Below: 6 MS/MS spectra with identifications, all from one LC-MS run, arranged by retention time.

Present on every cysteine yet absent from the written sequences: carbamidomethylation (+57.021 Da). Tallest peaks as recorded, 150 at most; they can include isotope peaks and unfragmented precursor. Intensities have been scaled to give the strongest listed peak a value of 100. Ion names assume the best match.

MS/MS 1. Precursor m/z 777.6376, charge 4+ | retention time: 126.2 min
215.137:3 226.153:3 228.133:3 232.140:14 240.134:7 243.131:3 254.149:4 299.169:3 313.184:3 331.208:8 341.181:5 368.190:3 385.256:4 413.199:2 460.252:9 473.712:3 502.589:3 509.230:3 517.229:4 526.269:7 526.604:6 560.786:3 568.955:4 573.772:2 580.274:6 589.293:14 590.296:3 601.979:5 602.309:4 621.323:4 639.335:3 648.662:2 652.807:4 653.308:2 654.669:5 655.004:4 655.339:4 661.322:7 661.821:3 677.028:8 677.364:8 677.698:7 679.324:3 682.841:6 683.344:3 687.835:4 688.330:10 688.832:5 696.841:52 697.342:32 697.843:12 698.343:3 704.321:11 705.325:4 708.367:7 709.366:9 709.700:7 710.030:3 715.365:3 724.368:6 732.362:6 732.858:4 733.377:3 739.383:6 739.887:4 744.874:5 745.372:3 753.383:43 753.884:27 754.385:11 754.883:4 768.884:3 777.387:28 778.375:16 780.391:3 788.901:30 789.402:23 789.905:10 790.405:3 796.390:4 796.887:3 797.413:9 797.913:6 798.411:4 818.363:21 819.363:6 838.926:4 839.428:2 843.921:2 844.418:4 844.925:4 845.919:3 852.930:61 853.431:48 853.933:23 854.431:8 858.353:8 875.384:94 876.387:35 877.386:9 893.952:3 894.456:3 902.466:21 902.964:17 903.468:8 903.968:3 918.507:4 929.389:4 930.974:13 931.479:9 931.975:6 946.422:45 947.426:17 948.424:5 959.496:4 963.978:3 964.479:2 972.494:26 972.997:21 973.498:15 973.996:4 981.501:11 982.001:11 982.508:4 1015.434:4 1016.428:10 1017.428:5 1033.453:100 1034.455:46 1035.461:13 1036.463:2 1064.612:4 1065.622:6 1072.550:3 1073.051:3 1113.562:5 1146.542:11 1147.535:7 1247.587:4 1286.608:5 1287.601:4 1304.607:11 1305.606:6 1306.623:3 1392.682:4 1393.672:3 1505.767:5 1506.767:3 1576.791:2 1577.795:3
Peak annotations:
- y2, 232.140
- y3, 331.208
- y4, 460.252
- y5, 589.293
- y6, 704.321
- y7, 818.363
- y8, 875.384
- y9, 946.422
- y9^2, 473.712
- y10, 1033.453
- y10^2, 517.229
- y11, 1146.542
- y11^2, 573.772
- y12, 1247.587
- y13, 1304.607
- y13^2, 652.807
- y18^2, 893.952
- b2, 243.131
- b4, 509.230
- b5, 580.274
- b6, 708.367
- b8, 918.507
- b10^2, 560.786
- b12^2, 661.322
- b13, 1392.682
- b13^2, 696.841
- b14, 1505.767
- b14^2, 753.383
- b14^3, 502.589
- b15, 1576.791
- b15^2, 788.901
- b15^3, 526.269
- b16^2, 852.930
- b16^3, 568.955
- b17^2, 902.466
- b17^3, 601.979
- b18^2, 930.974
- b19^2, 981.501
- b19^3, 654.669
- y8-NH3, 858.353
- y9-NH3, 929.389
- y10-H2O, 1015.434
- y10-NH3, 1016.428
- y13-H2O, 1286.608
- b13-H2O^2, 687.835
- b13-NH3^2, 688.330
- b14-NH3^2, 744.874
- b15-NH3^2, 780.391
- b16-H2O^2, 843.921
- b16-NH3^2, 844.418
- b19-H2O^2, 972.494
- b21-H2O^2, 1072.550
- a2, 215.137
- int. KP, 226.153
- int. QV, 228.133
- int. NAI, 299.169
- int. IAQ, 313.184
- b15^3 M+1, 526.604
- y5 M+1, 590.296
- b17^3 M+1, 602.309
- y13^2 M+1, 653.308
- b19^3 M+1, 655.004
- b19^3 M+2, 655.339
- b12^2 M+1, 661.821
- b13-NH3^2 M+1, 688.832
- b13^2 M+1, 697.342
- b13^2 M+2, 697.843
- b13^2 M+3, 698.343
- y6 M+1, 705.325
- b14-NH3^2 M+1, 745.372
- b14^2 M+1, 753.884
- b14^2 M+2, 754.385
- b14^2 M+3, 754.883
- b15^2 M+1, 789.402
- b15^2 M+2, 789.905
- b15^2 M+3, 790.405
- y7 M+1, 819.363
- b16-NH3^2 M+1, 844.925
- b16^2 M+1, 853.431
- b16^2 M+2, 853.933
- b16^2 M+3, 854.431
- y8 M+1, 876.387
- y8 M+2, 877.386
- y18^2 M+1, 894.456
- b17^2 M+1, 902.964
- b17^2 M+2, 903.468
- b17^2 M+3, 903.968
- b18^2 M+1, 931.479
- b18^2 M+2, 931.975
- y9 M+1, 947.426
- y9 M+2, 948.424
- b19-H2O^2 M+1, 972.997
- b19-H2O^2 M+2, 973.498
- b19-H2O^2 M+3, 973.996
- b19^2 M+1, 982.001
- b19^2 M+2, 982.508
- y10-NH3 M+1, 1017.428
- y10 M+1, 1034.455
- y10 M+2, 1035.461
- y10 M+3, 1036.463
- b21-H2O^2 M+1, 1073.051
- y13-H2O M+1, 1287.601
- y13 M+1, 1305.606
- b14 M+1, 1506.767
- b15 M+1, 1577.795
Peptide: IEEHAKPISDSNAIAQVGTISAGNDEEVGR (99%)
Theoretical neutral mass: 3106.5167 Da
Precursor error: +1.5 ppm
Explained intensity: 84%
Cleavages seen: 23 of 29

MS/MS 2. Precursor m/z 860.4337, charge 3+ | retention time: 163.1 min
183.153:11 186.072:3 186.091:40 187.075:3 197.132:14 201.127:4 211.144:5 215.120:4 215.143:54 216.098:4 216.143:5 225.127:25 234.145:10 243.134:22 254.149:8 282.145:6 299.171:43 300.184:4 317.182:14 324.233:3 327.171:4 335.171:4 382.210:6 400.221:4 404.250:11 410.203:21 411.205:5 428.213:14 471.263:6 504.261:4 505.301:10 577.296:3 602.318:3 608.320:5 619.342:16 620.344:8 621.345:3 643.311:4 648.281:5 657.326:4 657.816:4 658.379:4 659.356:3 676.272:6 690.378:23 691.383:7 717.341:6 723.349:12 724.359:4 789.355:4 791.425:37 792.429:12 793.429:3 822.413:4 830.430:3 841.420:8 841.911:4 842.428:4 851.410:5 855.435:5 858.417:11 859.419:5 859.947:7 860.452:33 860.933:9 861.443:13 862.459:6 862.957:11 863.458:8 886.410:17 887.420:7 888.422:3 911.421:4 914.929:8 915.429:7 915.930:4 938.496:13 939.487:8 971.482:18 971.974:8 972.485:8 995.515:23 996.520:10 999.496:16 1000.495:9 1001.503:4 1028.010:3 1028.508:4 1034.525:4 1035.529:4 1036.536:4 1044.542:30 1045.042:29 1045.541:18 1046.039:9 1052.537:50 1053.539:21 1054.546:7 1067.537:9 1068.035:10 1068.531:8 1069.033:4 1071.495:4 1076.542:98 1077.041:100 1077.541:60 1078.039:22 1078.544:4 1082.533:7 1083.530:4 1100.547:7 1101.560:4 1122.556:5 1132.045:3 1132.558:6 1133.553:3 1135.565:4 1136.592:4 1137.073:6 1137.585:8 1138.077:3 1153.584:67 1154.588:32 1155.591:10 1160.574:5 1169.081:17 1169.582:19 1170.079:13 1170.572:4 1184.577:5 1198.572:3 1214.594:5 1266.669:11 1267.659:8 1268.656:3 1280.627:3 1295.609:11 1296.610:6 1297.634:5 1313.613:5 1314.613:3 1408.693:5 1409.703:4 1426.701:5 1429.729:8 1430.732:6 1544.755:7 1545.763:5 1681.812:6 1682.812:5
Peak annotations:
- y2, 234.145
- y4, 404.250
- y5, 505.301
- y6, 619.342
- y7, 690.378
- y8, 791.425
- y9, 938.496
- y10, 995.515
- y11, 1052.537
- y12, 1153.584
- y12^2, 577.296
- y13, 1266.669
- y14, 1429.729
- y15, 1544.755
- y16, 1681.812
- y16^2, 841.420
- y17^2, 914.929
- y19^2, 1028.010
- y20^2, 1076.542
- y22^2, 1169.081
- b2, 243.134
- b4, 428.213
- b9, 1035.529
- b11, 1313.613
- b12, 1426.701
- y6-NH3, 602.318
- y11-H2O, 1034.525
- y12-H2O, 1135.565
- y20-CH4SO^2, 1044.542
- y20-H2O^2, 1067.537
- y22-CH4SO^2, 1137.073
- y22-NH3^2, 1160.574
- b3-H2O, 282.145
- b4-H2O, 410.203
- b11-H2O, 1295.609
- b12-H2O, 1408.693
- a4, 400.221
- int. PI, 211.144
- int. NT, 216.098
- int. LGQ, 299.171
- int. PIIM[Oxidation], 471.263
- int. PIIM[Oxidation]H, 608.320
- int. PIIM[Oxidation]HD, 723.349
- b4-H2O M+1, 411.205
- y6 M+1, 620.344
- y6 M+2, 621.345
- y7 M+1, 691.383
- int. PIIM[Oxidation]HD M+1, 724.359
- y8 M+1, 792.429
- y8 M+2, 793.429
- y17^2 M+1, 915.429
- y17^2 M+2, 915.930
- y10 M+1, 996.520
- y19^2 M+1, 1028.508
- b9 M+1, 1036.536
- y20-CH4SO^2 M+1, 1045.042
- y20-CH4SO^2 M+2, 1045.541
- y20-CH4SO^2 M+3, 1046.039
- y11 M+1, 1053.539
- y11 M+2, 1054.546
- y20-H2O^2 M+1, 1068.035
- y20-H2O^2 M+2, 1068.531
- y20-H2O^2 M+3, 1069.033
- y20^2 M+1, 1077.041
- y20^2 M+2, 1077.541
- y20^2 M+3, 1078.039
- y22-CH4SO^2 M+1, 1137.585
- y22-CH4SO^2 M+2, 1138.077
- y12 M+1, 1154.588
- y12 M+2, 1155.591
- y22^2 M+1, 1169.582
- y22^2 M+2, 1170.079
- y22^2 M+3, 1170.572
- b11-H2O M+1, 1296.610
- b11 M+1, 1314.613
- b12-H2O M+1, 1409.703
- y14 M+1, 1430.732
- y15 M+1, 1545.763
- y16 M+1, 1682.812
Peptide: ELGQPIIM[Oxidation]HDYITGGFTANTGLSK (99%)
Theoretical neutral mass: 2578.2737 Da
Precursor error: +2.1 ppm
Explained intensity: 67%
Cleavages seen: 18 of 23

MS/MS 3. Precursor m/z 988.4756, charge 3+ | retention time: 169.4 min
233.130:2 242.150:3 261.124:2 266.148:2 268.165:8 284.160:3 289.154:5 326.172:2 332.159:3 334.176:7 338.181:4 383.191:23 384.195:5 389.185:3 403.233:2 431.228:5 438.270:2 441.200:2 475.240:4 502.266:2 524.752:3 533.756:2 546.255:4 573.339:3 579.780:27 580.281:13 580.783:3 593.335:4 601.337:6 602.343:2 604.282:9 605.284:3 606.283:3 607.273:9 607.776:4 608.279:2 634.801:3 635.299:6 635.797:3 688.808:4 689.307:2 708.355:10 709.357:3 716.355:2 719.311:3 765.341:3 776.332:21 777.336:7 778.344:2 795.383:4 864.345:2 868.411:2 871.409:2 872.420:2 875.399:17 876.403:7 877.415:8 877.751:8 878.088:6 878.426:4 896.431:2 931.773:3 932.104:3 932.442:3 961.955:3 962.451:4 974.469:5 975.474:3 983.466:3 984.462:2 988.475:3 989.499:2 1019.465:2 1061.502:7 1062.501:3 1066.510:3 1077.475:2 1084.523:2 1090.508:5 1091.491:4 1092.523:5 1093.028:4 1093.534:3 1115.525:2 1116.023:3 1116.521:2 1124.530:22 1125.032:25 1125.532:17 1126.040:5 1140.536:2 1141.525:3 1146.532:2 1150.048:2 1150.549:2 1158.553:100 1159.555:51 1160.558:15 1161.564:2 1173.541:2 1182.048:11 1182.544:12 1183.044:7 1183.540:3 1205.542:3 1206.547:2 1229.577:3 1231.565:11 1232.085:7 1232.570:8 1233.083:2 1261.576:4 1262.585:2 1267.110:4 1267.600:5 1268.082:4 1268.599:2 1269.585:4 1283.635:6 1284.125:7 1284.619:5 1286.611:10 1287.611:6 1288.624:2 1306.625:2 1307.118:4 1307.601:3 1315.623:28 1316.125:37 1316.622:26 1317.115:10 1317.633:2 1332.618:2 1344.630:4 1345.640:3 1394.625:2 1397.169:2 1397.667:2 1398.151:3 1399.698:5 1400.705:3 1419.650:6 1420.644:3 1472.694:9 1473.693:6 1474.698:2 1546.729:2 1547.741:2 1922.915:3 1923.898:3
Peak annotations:
- y2, 338.181
- y3, 475.240
- y4, 604.282
- y5, 719.311
- y6, 776.332
- y7, 875.399
- y8, 974.469
- y9, 1061.502
- y10, 1158.553
- y10^2, 579.780
- y11, 1286.611
- y12, 1399.698
- y13, 1546.729
- y17^2, 961.955
- y18^2, 1019.465
- y20^2, 1124.530
- y21^2, 1182.048
- y24^2, 1315.623
- y24^3, 877.415
- y25^3, 931.773
- b3, 334.176
- b4, 431.228
- b5, 502.266
- b6, 601.337
- b7, 716.355
- y10-H2O, 1140.536
- y10-NH3, 1141.525
- y11-NH3, 1269.585
- y11-H2O^2, 634.801
- y11-NH3^2, 635.299
- y20-H2O^2, 1115.525
- y20-NH3^2, 1116.023
- y21-CH4SO^2, 1150.048
- y21-NH3^2, 1173.541
- y24-H2O^2, 1306.625
- a4, 403.233
- a6, 573.339
- prec^3, 988.475
- int. YP-CO, 233.130
- int. LQ, 242.150
- int. YP, 261.124
- int. PSV-H2O, 266.148
- int. PAV, 268.165
- int. PSV, 284.160
- int. DPL, 326.172
- int. YPA, 332.159
- int. PAVD, 383.191
- int. M[Oxidation]LQ, 389.185
- int. DPLD, 441.200
- int. PAVD M+1, 384.195
- y10^2 M+1, 580.281
- y10^2 M+2, 580.783
- b6 M+1, 602.343
- y4 M+1, 605.284
- y11-NH3^2 M+1, 635.797
- y6 M+1, 777.336
- y6 M+2, 778.344
- y7 M+1, 876.403
- y24^3 M+1, 877.751
- y24^3 M+2, 878.088
- y24^3 M+3, 878.426
- y25^3 M+1, 932.104
- y25^3 M+2, 932.442
- y17^2 M+1, 962.451
- y8 M+1, 975.474
- y9 M+1, 1062.501
- y20-NH3^2 M+1, 1116.521
- y20^2 M+1, 1125.032
- y20^2 M+2, 1125.532
- y20^2 M+3, 1126.040
- y21-CH4SO^2 M+1, 1150.549
- y10 M+1, 1159.555
- y10 M+2, 1160.558
- y10 M+3, 1161.564
- y21^2 M+1, 1182.544
- y21^2 M+2, 1183.044
- y21^2 M+3, 1183.540
- y11 M+1, 1287.611
- y11 M+2, 1288.624
- y24-H2O^2 M+1, 1307.118
- y24^2 M+1, 1316.125
- y24^2 M+2, 1316.622
- y24^2 M+3, 1317.115
- y12 M+1, 1400.705
- y13 M+1, 1547.741
Peptide: GIYPAVDPLDSTSTM[Oxidation]LQPSVVGDEHYR (99%)
Theoretical neutral mass: 2962.4019 Da
Precursor error: +1.1 ppm
Explained intensity: 75%
Cleavages seen: 20 of 26

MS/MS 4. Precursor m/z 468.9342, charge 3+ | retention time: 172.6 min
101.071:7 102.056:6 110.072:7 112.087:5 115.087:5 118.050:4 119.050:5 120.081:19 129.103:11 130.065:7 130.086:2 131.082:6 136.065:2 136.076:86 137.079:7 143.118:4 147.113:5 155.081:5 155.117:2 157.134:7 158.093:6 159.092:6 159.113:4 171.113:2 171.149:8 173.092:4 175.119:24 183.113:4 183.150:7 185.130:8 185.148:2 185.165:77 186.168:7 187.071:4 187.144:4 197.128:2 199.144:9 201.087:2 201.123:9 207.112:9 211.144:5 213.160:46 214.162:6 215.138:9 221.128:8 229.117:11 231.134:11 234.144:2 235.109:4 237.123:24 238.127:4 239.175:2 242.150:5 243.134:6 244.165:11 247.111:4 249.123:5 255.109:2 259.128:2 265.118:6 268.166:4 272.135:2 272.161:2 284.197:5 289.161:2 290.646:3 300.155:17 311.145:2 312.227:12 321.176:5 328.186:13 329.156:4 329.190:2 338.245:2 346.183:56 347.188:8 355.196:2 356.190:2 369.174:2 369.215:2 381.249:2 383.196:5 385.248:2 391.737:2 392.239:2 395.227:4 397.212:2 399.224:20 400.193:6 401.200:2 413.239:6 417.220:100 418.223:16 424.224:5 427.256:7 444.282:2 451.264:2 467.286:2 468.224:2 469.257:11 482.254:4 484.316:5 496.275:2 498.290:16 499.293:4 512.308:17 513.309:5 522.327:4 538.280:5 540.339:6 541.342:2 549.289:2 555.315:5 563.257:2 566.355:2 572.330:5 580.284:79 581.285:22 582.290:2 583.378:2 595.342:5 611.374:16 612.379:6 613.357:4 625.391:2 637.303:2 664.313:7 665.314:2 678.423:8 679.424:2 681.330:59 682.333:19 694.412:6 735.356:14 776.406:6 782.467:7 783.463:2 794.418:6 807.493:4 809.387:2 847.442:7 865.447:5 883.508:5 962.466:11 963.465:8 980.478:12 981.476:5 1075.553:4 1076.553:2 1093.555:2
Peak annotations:
- y1, 175.119
- y2, 289.161
- y3, 346.183
- y4, 417.220
- y5, 580.284
- y5^2, 290.646
- y6, 681.330
- y7, 794.418
- y8, 865.447
- y9, 980.478
- y10, 1093.555
- b2, 213.160
- b3, 312.227
- b5, 540.339
- b6, 611.374
- y1-NH3, 158.093
- y2-NH3, 272.135
- y3-NH3, 329.156
- y4-NH3, 400.193
- y5-NH3, 563.257
- y7-H2O, 776.406
- y8-H2O, 847.442
- y8-H2O^2, 424.224
- y9-H2O, 962.466
- y10-H2O, 1075.553
- y10-H2O^2, 538.280
- b5-H2O, 522.327
- b8-H2O, 807.493
- a2, 185.165
- a6, 583.378
- int. AL-CO, 157.134
- int. VV-CO, 171.149
- int. AL, 185.130
- int. DA, 187.071
- int. LT-CO, 187.144
- int. LT-H2O, 197.128
- int. VV, 199.144
- int. LD-CO, 201.123
- int. YA-CO, 207.112
- int. LT, 215.138
- int. LD, 229.117
- int. YA, 235.109
- int. TY-CO, 237.123
- int. TY, 265.118
- int. LDA, 300.155
- int. VLD, 328.186
- int. VLDA, 399.224
- int. DALT, 401.200
- int. LDAL, 413.239
- int. VVLD, 427.256
- R-NH3 immonium, 112.087
- Y immonium, 136.076
- Y immonium M+1, 137.079
- a2 M+1, 186.168
- b2 M+1, 214.162
- int. TY-CO M+1, 238.127
- int. VLD M+1, 329.190
- y3 M+1, 347.188
- y4 M+1, 418.223
- b5 M+1, 541.342
- y5 M+1, 581.285
- y5 M+2, 582.290
- b6 M+1, 612.379
- y6 M+1, 682.333
- y9-H2O M+1, 963.465
- y9 M+1, 981.476
- y10-H2O M+1, 1076.553
Peptide: IVVLDALTYAGNR (99%)
Theoretical neutral mass: 1403.7773 Da
Precursor error: +2.5 ppm
Explained intensity: 71%
Cleavages seen: 11 of 12

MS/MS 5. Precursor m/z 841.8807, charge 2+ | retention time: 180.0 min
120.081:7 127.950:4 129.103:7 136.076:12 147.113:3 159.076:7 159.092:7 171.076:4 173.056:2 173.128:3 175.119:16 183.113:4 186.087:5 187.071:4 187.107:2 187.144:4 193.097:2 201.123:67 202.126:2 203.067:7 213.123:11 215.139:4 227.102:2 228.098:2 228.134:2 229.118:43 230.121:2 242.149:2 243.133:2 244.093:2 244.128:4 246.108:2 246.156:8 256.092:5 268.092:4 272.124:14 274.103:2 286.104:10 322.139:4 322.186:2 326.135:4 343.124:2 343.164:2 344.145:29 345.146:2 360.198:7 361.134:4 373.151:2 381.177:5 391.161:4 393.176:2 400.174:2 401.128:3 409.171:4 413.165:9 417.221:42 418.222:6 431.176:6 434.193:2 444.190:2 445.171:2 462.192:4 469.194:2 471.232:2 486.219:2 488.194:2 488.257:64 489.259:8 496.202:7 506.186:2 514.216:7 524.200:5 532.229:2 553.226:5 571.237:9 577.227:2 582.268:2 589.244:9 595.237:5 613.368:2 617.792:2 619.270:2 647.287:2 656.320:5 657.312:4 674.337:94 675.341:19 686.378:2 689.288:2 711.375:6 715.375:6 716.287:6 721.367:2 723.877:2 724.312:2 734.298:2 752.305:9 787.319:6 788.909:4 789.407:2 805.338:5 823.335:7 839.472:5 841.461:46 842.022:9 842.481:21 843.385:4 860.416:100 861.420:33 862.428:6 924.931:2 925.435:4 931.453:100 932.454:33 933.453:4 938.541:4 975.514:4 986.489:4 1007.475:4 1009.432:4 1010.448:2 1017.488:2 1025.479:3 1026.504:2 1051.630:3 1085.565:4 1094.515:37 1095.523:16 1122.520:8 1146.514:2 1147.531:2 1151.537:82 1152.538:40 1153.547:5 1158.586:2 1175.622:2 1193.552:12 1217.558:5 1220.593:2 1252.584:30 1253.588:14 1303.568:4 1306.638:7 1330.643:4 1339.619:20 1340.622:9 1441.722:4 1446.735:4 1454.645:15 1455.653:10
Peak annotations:
- y1, 175.119
- y2, 246.156
- y3, 360.198
- y4, 417.221
- y5, 488.257
- y6, 674.337
- y7, 860.416
- y8, 931.453
- y9, 1094.515
- y10, 1151.537
- y11, 1252.584
- y12, 1339.619
- y13, 1454.645
- b2, 229.118
- b3, 344.145
- b4, 431.176
- b5, 532.229
- b6, 589.244
- b7, 752.305
- b9, 1009.432
- y5-NH3, 471.232
- y6-NH3, 657.312
- y11-H2O^2, 617.792
- b3-H2O, 326.135
- b4-H2O, 413.165
- b5-H2O, 514.216
- b6-H2O, 571.237
- b7-H2O, 734.298
- b8-H2O, 805.338
- a2, 201.123
- a7, 724.312
- int. TG, 159.076
- int. NA, 186.087
- int. DS, 203.067
- int. STG-H2O, 228.098
- int. STG, 246.108
- int. TGY, 322.139
- int. DSTG, 361.134
- int. TGYA, 393.176
- int. STGY, 409.171
- Y immonium, 136.076
- W immonium, 159.092
- a2 M+1, 202.126
- b2 M+1, 230.121
- b3 M+1, 345.146
- y4 M+1, 418.222
- y5 M+1, 489.259
- y6 M+1, 675.341
- y7 M+1, 861.420
- y7 M+2, 862.428
- y8 M+1, 932.454
- y8 M+2, 933.453
- y9 M+1, 1095.523
- y10 M+1, 1152.538
- y10 M+2, 1153.547
- y11 M+1, 1253.588
- y12 M+1, 1340.622
- y13 M+1, 1455.653
Peptide: DLDSTGYAWWAGNAR (99%)
Theoretical neutral mass: 1681.7485 Da
Precursor error: -1.0 ppm
Explained intensity: 73%
Cleavages seen: 13 of 14

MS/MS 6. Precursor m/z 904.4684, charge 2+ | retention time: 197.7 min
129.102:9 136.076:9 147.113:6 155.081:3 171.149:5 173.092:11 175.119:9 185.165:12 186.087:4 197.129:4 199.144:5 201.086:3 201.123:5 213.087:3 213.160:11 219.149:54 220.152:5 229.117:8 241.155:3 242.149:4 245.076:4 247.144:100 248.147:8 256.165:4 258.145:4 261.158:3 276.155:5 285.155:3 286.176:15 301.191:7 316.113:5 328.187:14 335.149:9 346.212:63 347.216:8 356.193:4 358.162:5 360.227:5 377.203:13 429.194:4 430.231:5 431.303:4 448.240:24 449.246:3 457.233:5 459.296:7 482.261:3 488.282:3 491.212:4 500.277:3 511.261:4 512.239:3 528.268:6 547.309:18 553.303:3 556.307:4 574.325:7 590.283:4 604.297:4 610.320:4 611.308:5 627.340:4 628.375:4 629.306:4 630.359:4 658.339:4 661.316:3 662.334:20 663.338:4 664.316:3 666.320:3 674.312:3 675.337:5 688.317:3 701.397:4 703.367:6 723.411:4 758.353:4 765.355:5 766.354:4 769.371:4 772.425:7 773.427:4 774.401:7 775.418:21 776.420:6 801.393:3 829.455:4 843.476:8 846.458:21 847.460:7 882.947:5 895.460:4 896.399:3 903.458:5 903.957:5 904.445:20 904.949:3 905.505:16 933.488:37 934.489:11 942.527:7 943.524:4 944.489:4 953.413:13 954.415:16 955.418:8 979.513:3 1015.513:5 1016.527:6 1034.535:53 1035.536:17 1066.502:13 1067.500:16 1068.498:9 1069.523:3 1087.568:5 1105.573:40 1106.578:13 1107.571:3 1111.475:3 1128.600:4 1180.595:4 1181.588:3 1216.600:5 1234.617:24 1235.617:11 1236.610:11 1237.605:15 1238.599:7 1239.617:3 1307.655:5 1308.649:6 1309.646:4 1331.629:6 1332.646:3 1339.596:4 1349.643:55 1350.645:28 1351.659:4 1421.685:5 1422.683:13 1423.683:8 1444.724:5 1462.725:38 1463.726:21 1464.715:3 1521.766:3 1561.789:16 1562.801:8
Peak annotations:
- y1, 147.113
- y2, 276.155
- y3, 377.203
- y4, 448.240
- y5, 547.309
- y6, 662.334
- y7, 775.418
- y8, 846.458
- y9, 933.488
- y10, 1034.535
- y11, 1105.573
- y12, 1234.617
- y13, 1349.643
- y14, 1462.725
- y15, 1561.789
- b2, 247.144
- b3, 346.212
- b4, 459.296
- b5, 574.325
- b6, 703.367
- b7, 774.401
- y1-H2O, 129.102
- y2-H2O, 258.145
- y4-H2O, 430.231
- y10-H2O, 1016.527
- y11-H2O, 1087.568
- y12-H2O, 1216.600
- y13-H2O, 1331.629
- y13-H2O^2, 666.320
- y14-H2O, 1444.724
- b5-H2O, 556.307
- b10-H2O, 1015.513
- b11-H2O, 1128.600
- a2, 219.149
- a4, 431.303
- prec-H2O^2, 895.460
- int. AT-H2O, 155.081
- int. VV-CO, 171.149
- int. AT, 173.092
- int. VL-CO, 185.165
- int. VV, 199.144
- int. EA, 201.086
- int. LD-CO, 201.123
- int. VL, 213.160
- int. LD, 229.117
- int. DE, 245.076
- int. DEA, 316.113
- int. VLD, 328.187
- int. LDE, 358.162
- a2 M+1, 220.152
- b2 M+1, 248.147
- b3 M+1, 347.216
- y4 M+1, 449.246
- y6 M+1, 663.338
- y7 M+1, 776.420
- y8 M+1, 847.460
- y9 M+1, 934.489
- y10 M+1, 1035.536
- y11 M+1, 1106.578
- y12 M+1, 1235.617
- y12 M+2, 1236.610
- y12 M+3, 1237.605
- y13 M+1, 1350.645
- y13 M+2, 1351.659
- y14 M+1, 1463.726
- y15 M+1, 1562.801
Peptide: FVVLDEATSALDVATEK (99%)
Theoretical neutral mass: 1806.9251 Da
Precursor error: -1.6 ppm
Explained intensity: 68%
Cleavages seen: 15 of 16

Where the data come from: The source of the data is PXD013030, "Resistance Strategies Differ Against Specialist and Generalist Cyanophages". Sample details: organism: Synechococcus; treatment: cyanophage infection. The digest was prepared with trypsin. Data were collected with HCD fragmentation on Q Exactive.